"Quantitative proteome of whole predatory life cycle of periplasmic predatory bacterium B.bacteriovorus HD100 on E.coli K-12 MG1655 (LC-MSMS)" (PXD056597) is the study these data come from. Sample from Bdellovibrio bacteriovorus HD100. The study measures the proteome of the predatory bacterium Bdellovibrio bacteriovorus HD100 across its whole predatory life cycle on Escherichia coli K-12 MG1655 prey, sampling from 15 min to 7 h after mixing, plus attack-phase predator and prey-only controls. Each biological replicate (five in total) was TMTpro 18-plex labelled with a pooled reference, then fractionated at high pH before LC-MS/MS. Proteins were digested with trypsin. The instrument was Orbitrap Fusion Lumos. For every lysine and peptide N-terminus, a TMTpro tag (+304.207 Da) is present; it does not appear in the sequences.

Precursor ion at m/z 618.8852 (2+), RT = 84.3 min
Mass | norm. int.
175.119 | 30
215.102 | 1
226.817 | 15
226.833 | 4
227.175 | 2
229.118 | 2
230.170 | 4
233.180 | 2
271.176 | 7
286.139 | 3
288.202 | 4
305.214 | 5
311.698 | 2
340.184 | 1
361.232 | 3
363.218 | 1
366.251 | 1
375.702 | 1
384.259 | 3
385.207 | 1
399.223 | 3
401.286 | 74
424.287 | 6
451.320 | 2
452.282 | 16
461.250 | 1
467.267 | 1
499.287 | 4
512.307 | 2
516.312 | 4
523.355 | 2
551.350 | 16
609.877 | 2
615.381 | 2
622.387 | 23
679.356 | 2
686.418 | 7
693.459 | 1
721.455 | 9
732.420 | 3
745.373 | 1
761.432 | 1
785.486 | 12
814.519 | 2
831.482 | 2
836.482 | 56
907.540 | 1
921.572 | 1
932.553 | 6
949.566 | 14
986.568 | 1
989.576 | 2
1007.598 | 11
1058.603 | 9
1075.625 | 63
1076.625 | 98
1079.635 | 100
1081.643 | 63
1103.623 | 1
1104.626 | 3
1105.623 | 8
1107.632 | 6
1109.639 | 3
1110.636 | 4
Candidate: FVAVDLLR, probability 0.99
Modifications: only the fixed ones
Precursor mass error: -0.3 ppm
Backbone bonds with an ion: 7 of 7
Organism: Bdellovibrio bacteriovorus
Precursor neutral mass: 1235.756 Da
What each peak is: 175.119 -> y1; 288.202 -> y2; 401.286 -> y3; 516.312 -> y4; 615.381 -> y5; 686.418 -> y6; 785.486 -> y7; 452.282 -> b1; 551.350 -> b2; 622.387 -> b3; 721.455 -> b4; 836.482 -> b5; 949.566 -> b6; 271.176 -> y2-NH3; 384.259 -> y3-NH3; 499.287 -> y4-NH3; 424.287 -> a1; 523.355 -> a2; 693.459 -> a4; 921.572 -> a6; 609.877 -> parent-H2O^2+; 286.139 -> internal AVD; 385.207 -> internal VAVD; 399.223 -> internal AVDL; 305.214 -> intact tag